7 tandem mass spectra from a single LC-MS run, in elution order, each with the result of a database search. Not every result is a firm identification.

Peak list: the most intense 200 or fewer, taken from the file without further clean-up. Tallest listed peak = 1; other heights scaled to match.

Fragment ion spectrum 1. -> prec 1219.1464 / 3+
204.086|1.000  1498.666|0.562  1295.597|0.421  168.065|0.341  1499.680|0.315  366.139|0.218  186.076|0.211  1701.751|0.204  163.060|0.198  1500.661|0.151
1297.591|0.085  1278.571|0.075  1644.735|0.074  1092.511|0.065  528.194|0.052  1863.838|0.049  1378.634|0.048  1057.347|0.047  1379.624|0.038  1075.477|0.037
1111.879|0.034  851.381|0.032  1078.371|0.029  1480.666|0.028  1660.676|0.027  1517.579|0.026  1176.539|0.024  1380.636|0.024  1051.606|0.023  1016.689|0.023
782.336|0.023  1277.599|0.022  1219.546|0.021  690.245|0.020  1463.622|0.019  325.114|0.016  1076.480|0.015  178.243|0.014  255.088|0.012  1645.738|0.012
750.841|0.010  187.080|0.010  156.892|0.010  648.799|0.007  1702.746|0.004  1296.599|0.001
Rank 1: none found

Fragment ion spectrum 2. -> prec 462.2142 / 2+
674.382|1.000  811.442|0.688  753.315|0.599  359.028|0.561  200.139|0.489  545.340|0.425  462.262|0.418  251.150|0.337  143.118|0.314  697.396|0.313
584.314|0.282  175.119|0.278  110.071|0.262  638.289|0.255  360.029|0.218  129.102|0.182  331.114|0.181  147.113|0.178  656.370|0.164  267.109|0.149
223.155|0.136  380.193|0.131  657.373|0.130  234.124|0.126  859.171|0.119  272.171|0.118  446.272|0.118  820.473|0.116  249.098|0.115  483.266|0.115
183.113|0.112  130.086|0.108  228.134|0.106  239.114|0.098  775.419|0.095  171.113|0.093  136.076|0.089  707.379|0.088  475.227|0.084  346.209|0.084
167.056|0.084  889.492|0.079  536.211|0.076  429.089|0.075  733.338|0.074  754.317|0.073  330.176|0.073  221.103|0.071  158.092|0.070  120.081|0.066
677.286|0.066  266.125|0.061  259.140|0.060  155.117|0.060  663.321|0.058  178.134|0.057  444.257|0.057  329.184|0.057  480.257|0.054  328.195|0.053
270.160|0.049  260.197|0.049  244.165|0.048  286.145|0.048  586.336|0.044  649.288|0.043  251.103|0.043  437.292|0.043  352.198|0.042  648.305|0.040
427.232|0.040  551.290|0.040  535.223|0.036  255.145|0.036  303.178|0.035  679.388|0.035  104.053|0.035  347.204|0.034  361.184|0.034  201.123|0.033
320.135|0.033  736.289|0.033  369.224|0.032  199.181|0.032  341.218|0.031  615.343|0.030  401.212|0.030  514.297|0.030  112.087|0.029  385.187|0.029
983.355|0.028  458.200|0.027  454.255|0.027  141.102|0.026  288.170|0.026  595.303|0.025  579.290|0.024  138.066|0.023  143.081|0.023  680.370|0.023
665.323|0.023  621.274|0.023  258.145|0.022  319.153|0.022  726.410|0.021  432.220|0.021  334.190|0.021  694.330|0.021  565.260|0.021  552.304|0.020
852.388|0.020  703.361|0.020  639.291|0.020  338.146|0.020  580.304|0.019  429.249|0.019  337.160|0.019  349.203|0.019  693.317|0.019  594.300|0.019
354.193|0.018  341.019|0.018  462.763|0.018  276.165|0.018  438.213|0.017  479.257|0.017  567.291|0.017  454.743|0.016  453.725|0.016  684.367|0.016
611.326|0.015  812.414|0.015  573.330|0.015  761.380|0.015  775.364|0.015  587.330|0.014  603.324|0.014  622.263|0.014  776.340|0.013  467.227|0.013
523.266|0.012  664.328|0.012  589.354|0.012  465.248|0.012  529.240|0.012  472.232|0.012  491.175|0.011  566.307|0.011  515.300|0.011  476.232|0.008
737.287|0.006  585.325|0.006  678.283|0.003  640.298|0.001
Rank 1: AVDYNGER
Probability: 90%
Peak assignments:
112.087 immonium R-NH3
136.076 immonium Y
143.118 a2
158.092 y1-NH3
171.113 b2
175.119 y1
258.145 a3
361.184 y3
458.200 y4-NH3
475.227 y4
476.232 y4 isotope
638.289 y5
639.291 y5 isotope
640.298 y5 2nd isotope
736.289 y6-NH3
737.287 y6-NH3 isotope
753.315 y6
754.317 y6 isotope
852.388 y7
Probably co-isolated: LHEVVATR (2+, m/z 462.77): b2 251.150, y2 276.165, y3 347.204, b3 380.193, y4 446.272, y5 545.340, y6 674.382, y7 811.442

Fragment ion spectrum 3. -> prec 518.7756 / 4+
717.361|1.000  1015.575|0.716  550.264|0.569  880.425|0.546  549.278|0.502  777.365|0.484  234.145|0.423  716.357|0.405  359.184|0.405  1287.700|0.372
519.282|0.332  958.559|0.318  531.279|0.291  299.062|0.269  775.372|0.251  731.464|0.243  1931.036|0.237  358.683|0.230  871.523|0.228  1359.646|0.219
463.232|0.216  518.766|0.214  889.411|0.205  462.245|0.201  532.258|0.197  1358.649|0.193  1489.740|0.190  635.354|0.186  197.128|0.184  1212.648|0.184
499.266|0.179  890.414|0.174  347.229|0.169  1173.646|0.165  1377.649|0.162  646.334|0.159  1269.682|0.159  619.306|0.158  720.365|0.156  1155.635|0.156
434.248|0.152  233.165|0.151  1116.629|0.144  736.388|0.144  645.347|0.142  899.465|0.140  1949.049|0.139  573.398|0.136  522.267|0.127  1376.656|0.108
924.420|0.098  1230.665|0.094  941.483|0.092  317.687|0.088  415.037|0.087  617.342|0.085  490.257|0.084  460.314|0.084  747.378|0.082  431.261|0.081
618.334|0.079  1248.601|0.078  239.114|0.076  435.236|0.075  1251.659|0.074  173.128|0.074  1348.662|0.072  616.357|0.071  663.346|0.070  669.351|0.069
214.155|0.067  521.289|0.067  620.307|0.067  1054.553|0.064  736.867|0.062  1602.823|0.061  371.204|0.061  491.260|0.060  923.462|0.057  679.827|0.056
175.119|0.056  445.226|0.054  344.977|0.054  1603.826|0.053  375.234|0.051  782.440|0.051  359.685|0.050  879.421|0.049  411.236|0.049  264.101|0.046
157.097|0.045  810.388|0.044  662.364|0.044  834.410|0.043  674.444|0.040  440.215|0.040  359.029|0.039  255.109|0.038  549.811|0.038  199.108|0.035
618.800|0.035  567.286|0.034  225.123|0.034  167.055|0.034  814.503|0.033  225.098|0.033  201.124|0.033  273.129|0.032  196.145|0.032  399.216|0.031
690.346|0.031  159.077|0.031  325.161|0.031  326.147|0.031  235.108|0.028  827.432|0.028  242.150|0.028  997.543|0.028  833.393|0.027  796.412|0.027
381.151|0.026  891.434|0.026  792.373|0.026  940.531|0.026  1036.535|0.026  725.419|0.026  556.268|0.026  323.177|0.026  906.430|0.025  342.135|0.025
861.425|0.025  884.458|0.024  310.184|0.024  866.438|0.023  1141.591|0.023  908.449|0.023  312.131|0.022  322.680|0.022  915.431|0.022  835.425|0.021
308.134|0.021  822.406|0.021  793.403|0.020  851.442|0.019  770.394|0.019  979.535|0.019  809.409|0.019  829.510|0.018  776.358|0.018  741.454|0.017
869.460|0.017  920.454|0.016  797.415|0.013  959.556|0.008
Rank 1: unidentified

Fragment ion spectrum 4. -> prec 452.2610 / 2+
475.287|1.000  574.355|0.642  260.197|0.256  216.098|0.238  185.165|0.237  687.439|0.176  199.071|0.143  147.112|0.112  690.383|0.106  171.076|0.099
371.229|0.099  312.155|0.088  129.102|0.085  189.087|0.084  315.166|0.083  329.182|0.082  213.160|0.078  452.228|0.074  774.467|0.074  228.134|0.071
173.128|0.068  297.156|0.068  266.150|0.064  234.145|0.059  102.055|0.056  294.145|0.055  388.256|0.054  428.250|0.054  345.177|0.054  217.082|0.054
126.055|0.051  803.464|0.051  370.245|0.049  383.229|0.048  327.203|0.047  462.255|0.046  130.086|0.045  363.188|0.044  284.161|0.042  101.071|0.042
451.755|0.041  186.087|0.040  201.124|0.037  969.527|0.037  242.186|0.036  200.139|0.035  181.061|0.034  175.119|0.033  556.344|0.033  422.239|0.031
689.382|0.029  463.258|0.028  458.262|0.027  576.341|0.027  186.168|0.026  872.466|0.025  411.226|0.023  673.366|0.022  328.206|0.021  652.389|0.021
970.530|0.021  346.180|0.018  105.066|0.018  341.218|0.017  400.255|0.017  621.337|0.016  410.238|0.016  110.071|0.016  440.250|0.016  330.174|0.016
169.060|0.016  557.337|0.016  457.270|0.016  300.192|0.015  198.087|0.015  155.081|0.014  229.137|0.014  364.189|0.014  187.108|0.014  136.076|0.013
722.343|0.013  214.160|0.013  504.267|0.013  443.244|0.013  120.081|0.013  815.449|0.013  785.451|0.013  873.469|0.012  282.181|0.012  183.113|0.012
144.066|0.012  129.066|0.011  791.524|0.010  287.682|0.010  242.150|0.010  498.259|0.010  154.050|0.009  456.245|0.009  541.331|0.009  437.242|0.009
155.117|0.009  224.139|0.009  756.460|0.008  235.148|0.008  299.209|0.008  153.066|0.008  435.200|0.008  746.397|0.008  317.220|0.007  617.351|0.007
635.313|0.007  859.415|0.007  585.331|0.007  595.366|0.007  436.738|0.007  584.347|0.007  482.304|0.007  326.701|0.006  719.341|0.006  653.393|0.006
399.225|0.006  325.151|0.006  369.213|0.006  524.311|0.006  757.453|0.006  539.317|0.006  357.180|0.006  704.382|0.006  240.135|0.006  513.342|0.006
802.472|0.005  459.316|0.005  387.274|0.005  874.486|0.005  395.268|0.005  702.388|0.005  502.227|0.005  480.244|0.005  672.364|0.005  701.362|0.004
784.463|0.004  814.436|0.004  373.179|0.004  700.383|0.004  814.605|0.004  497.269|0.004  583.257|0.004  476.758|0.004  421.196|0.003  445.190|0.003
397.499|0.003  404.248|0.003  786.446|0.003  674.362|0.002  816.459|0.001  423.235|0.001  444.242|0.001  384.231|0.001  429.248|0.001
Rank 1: TLDKDAIK
Probability: 65%
Peak assignments:
129.102 y1-H2O
130.086 y1-NH3
147.112 y1
242.186 y2-H2O
260.197 y2
287.682 y5^2
312.155 b3-H2O
315.166 int KDA
428.250 y4-H2O
440.250 b4-H2O
458.262 b4
556.344 y5-H2O
574.355 y5
689.382 y6
784.463 y7-H2O
802.472 y7

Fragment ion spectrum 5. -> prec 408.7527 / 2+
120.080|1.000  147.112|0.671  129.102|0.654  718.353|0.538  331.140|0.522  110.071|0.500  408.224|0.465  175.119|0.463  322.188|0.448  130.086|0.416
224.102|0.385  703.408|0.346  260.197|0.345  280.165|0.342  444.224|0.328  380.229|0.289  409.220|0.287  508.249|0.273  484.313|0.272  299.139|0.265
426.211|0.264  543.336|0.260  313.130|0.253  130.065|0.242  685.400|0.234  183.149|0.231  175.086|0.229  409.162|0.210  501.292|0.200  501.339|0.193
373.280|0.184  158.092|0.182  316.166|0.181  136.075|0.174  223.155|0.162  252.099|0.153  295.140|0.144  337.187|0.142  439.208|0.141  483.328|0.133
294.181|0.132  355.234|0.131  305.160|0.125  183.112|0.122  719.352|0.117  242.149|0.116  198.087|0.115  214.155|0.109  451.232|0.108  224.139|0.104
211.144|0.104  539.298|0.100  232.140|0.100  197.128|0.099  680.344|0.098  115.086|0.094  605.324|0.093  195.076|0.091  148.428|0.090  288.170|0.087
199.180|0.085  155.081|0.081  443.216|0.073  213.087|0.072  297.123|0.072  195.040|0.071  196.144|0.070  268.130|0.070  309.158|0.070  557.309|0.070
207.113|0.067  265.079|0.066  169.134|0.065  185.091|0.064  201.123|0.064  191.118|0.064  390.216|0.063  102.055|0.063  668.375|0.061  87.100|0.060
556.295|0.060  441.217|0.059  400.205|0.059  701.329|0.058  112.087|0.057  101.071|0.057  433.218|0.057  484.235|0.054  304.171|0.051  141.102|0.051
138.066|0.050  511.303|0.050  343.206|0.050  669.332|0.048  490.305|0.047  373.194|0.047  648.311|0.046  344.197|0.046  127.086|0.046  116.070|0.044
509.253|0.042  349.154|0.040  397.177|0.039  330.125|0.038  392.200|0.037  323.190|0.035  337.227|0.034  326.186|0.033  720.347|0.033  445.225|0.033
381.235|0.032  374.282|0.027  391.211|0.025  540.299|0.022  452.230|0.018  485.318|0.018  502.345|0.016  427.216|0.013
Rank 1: LAMQILK
Probability: 70%
Peak assignments:
101.071 immonium Q
129.102 y1-H2O
130.086 y1-NH3
147.112 y1
260.197 y2
288.170 a3
316.166 b3
331.140 int AMQ
355.234 int QIL
373.280 y3
374.282 y3 isotope
426.211 b4-H2O
427.216 b4-H2O isotope
444.224 b4
445.225 b4 isotope
483.328 y4-H2O
484.313 y4-NH3
485.318 y4-NH3 isotope
501.339 y4
502.345 y4 isotope
539.298 b5-H2O
540.299 b5-H2O isotope
557.309 b5
703.408 y6

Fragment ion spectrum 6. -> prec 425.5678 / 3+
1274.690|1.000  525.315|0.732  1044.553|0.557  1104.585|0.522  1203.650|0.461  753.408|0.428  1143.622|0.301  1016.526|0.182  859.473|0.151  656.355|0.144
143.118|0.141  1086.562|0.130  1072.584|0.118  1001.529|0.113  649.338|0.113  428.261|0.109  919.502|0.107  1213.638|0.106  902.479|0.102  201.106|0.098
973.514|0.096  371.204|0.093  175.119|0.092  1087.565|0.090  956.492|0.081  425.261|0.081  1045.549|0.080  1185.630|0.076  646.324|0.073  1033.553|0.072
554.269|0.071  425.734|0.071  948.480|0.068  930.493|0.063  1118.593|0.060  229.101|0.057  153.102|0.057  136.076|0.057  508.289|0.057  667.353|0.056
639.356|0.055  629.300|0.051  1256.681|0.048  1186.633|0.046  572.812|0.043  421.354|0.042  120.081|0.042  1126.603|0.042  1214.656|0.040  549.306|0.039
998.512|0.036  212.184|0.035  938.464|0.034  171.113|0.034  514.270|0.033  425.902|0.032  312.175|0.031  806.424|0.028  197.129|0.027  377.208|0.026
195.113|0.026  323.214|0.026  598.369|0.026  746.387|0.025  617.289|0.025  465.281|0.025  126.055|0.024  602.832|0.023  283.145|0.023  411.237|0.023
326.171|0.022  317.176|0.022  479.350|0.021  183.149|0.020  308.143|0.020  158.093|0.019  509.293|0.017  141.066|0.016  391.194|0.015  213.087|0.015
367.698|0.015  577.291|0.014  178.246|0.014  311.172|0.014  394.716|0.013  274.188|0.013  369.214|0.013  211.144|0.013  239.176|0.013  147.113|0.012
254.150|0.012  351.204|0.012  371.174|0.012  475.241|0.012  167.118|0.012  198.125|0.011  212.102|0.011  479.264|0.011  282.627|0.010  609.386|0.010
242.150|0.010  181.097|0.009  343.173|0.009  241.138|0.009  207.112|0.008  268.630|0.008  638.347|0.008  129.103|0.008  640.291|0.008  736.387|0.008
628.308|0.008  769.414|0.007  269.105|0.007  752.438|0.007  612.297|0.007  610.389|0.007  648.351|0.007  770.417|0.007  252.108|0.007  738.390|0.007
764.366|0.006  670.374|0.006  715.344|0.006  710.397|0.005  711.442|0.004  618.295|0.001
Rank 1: no confident match

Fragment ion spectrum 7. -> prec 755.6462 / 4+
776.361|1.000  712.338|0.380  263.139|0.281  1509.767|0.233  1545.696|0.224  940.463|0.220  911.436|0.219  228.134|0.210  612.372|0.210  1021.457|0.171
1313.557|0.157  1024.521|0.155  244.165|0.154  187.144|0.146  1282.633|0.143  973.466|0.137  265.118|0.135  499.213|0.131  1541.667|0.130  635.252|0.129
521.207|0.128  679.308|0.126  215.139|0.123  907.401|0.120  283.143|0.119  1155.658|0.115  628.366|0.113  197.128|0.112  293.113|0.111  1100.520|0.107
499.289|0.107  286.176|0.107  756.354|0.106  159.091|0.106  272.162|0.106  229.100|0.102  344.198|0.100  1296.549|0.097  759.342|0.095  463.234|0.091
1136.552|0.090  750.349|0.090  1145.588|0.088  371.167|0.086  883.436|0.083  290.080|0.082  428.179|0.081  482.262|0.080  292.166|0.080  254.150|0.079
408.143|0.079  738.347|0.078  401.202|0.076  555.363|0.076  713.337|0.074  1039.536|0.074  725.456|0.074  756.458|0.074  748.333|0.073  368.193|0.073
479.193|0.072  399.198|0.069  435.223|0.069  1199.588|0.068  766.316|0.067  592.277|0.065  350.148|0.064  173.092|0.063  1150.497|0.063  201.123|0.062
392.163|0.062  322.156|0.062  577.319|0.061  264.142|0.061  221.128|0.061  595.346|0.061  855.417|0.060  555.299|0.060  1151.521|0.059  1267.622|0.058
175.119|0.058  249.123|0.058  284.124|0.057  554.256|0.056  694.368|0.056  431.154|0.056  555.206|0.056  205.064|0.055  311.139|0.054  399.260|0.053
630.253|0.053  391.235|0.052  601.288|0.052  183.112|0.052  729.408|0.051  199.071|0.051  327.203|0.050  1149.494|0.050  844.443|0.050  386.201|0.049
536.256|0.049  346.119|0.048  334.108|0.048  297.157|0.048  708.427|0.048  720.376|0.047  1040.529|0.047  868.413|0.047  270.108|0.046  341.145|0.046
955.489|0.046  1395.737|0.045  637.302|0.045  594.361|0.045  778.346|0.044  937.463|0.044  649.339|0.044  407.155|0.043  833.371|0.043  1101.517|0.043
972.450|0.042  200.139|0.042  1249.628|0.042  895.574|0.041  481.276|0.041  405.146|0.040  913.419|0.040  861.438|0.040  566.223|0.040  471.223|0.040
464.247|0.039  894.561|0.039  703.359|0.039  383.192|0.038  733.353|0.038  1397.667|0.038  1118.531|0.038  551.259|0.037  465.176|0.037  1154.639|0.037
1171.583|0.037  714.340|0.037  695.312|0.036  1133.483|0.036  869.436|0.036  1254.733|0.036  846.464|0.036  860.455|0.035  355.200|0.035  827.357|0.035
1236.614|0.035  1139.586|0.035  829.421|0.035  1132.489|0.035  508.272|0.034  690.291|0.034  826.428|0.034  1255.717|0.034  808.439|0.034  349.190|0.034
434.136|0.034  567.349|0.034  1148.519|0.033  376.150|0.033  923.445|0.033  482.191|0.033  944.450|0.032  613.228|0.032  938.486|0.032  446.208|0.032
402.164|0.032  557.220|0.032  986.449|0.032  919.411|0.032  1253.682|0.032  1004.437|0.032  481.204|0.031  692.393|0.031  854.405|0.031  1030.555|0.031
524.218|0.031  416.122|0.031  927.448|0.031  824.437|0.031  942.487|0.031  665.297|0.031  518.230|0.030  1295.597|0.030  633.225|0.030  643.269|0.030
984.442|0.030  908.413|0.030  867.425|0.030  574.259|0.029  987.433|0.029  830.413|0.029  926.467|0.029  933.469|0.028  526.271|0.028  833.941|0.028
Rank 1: GLNNHLAYGVAGSVATVLHDGIMTPADVVK
Probability: 90%
Peak assignments:
399.198 b4
536.256 b5
628.366 y6
649.339 b6
703.359 b7-NH3
720.376 b7
729.408 y7
830.413 b25^3
833.941 y16^2
860.455 y8
883.436 b8
923.445 b9-NH3
940.463 b9
955.489 y19^2
1030.555 y10
1039.536 b10
1145.588 y11
1236.614 b13-H2O
1282.633 y12
1395.737 y13
Probably co-isolated: INVTALLPMYENMPSENAMK (3+, m/z 756.04): b2 228.134, b3 327.203, y3 349.190, y4 463.234, b5 499.289, y5 592.277, b6 612.372, y6 679.308, b7 725.456, y7 776.361, y8 907.401

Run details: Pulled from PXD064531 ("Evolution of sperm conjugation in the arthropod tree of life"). The proteins underwent trypsin digestion. Recorded on Orbitrap Fusion Lumos.